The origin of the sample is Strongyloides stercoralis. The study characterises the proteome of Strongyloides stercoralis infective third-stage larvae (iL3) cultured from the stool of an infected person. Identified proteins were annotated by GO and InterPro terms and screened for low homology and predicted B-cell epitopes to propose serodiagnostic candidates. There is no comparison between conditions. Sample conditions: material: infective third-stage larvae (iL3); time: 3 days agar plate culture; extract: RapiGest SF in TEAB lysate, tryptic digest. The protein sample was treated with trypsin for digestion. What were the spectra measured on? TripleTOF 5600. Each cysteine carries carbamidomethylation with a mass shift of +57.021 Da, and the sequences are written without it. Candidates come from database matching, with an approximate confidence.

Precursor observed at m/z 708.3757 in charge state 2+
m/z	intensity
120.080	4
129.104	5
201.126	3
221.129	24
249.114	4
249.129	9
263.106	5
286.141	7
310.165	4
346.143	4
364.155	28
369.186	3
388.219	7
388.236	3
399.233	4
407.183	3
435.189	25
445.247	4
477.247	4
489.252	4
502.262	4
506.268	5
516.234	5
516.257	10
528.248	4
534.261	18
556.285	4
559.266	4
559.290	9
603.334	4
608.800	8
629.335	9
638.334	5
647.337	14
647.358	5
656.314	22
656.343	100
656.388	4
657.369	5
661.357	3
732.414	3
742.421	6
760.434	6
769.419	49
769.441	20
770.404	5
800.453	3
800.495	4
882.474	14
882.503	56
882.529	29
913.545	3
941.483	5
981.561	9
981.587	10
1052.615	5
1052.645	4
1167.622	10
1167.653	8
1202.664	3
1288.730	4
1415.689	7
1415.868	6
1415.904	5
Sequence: TFDAVILPGGGPGSK
Chance of being right: 0.90
Mods: none; Molecular formula: C64H102N16O20; Error: -6.2 ppm; Matched intensity: 61%; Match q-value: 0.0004; Neutral mass: 1414.737 Da; Order not fixed by the main ion series: T1-F2, P12-K15
Fragment annotation:
120.080 → imm(F)
129.104 → y1-H2O
221.129 → a2
263.106 → internal FD
286.141 → internal DAV
346.143 → b3-H2O
364.155 → b3
388.219 → y4
435.189 → b4
445.247 → y5
502.262 → y6
534.261 → b5
559.290 → y7
629.335 → b6-H2O
638.334 → y8-H2O
647.337 → b6
656.343 → y8
742.421 → b7-H2O
760.434 → b7
769.419 → y9
882.503 → y10
981.561 → y11
1052.615 → y12
1167.622 → y13